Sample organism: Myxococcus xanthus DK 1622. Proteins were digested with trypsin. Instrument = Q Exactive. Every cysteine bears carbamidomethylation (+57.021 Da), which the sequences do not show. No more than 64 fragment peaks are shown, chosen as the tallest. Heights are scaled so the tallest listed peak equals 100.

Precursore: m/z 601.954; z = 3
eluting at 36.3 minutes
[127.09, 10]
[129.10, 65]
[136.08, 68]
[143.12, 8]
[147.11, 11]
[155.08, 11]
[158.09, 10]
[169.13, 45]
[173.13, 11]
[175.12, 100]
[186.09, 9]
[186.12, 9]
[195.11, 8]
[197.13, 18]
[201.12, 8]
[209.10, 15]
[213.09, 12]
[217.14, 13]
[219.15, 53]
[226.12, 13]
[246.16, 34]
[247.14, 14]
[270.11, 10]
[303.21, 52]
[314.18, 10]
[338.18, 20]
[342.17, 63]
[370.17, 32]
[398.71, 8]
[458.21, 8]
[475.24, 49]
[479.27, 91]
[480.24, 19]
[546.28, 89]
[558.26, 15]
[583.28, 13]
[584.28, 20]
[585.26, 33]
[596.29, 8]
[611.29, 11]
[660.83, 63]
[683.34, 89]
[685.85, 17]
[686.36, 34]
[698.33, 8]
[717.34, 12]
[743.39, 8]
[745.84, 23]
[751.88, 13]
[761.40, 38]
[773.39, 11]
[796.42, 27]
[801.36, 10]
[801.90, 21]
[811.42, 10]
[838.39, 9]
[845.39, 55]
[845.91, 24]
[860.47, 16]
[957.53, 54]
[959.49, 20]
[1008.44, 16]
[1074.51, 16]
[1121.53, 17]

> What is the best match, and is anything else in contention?
1. KGQGPDFDYLHAHYR	0.90

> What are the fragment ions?
127.09 [int(GP-28)]; 136.08 [immonium Y]; 155.08 [int(GP)]; 158.09 [y1-17]; 175.12 [y1]; 186.09 [int(GQ)]; 186.12 [b2]; 209.10 [int(HA)]; 213.09 [int(PD)]; 226.12 [b5-17(2+)]; 270.11 [int(GPD)]; 314.18 [b3]; 338.18 [y2]; 342.17 [y5(2+)]; 398.71 [y6(2+)]; 458.21 [y3-17]; 475.24 [y3]; 480.24 [y7(2+)]; 546.28 [y4]; 583.28 [b6]; 596.29 [prec-17(3+)]; 611.29 [y9(2+)]; 683.34 [y5]; 745.84 [y12(2+)]; 796.42 [y6]; 801.36 [y13-17(2+)]; 838.39 [y14(2+)]; 959.49 [y7]; 1008.44 [b9]; 1074.51 [y8]; 1121.53 [b10]